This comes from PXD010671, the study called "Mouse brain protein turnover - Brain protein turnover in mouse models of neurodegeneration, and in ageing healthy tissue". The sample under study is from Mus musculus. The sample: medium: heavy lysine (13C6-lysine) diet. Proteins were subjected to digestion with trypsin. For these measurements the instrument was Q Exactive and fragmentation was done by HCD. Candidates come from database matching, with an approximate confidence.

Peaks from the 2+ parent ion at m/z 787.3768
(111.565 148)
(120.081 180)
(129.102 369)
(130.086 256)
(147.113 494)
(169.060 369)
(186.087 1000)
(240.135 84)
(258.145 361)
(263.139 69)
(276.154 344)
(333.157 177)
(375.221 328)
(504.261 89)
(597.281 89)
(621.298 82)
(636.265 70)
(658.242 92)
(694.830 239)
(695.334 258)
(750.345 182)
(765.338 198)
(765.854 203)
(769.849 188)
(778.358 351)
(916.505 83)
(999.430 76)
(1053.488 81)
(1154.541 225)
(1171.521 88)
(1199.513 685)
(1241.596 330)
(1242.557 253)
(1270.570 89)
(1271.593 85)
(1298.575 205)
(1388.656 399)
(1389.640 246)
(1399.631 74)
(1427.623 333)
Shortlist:
  GQFSTDELVAEVEK, carrying a sodium ion in place of a proton (+21.982 Da) at an undetermined site (fairly confident)
Observed mass: 1572.739 Da
Fragment matches: y1 (147.113) | y2 (276.154) | y3 (375.221) | y4 (504.261) | y8 (916.505) | y9 (1053.488) | y10 (1154.541) | y11 (1241.596) | y11++ (621.298) | y12 (1388.656) | y12++ (694.830) | b2 (186.087) | b3 (333.157) | b6 (658.242) | b9 (999.430) | b11 (1199.513) | b12 (1298.575) | b13 (1427.623) | y1-H2O (129.102) | y1-NH3 (130.086) | y2-H2O (258.145) | y13-NH3++ (750.345) | b2-NH3 (169.060) | a11 (1171.521) | a13 (1399.631) | prec-H2O++ (778.358) | imm(F) (120.081) | y12++ M+1 (695.334)